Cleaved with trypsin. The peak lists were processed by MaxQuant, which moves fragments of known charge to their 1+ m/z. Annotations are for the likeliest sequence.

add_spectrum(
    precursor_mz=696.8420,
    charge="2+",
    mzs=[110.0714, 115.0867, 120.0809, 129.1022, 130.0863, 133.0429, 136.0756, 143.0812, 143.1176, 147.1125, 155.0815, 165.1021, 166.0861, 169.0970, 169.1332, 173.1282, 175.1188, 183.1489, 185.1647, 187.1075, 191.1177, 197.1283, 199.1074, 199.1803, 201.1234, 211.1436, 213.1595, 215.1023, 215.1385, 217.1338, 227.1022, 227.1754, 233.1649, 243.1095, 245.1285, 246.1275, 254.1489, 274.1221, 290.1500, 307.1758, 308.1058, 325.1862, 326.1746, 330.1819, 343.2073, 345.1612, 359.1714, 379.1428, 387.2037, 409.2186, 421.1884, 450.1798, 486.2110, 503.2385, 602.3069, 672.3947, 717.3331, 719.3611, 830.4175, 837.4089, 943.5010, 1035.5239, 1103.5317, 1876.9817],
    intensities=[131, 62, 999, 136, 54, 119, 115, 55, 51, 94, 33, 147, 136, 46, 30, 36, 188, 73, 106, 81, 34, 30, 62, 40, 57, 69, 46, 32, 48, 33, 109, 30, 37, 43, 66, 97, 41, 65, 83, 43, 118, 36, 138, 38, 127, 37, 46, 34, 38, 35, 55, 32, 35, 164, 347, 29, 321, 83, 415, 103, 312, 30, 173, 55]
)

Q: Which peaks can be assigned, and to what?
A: 115.0867 (a2) | 120.0809 (imm. F) | 133.0429 (imm. C(cam)) | 143.0812 (b2) | 169.0970 (int(PA)) | 175.1188 (y1) | 187.1075 (int(DV-CO)) | 199.1803 (int(LL-CO)) | 215.1023 (int(DV)) | 227.1754 (int(LL)) | 246.1275 (int(C[+57.0215]L-CO)) | 274.1221 (int(C[+57.0215]L)) | 290.1500 (b3) | 308.1058 (int(FC[+57.0215])) | 343.2073 (y3) | 359.1714 (y6++) | 379.1428 (int(AFC[+57.0215])) | 387.2037 (int(C[+57.0215]LL)) | 421.1884 (int(FC[+57.0215]L)) | 450.1798 (b4) | 486.2110 (y4-NH3) | 503.2385 (y4) | 602.3069 (y5) | 717.3331 (y6) | 830.4175 (y7) | 943.5010 (y8) | 1103.5317 (y9)

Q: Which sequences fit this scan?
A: AAFC[+57.0215]LLDVC[+57.0215]PAR - 99%

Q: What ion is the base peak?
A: That peak, m/z 120.0809, is imm. F: the immonium ion of phenylalanine.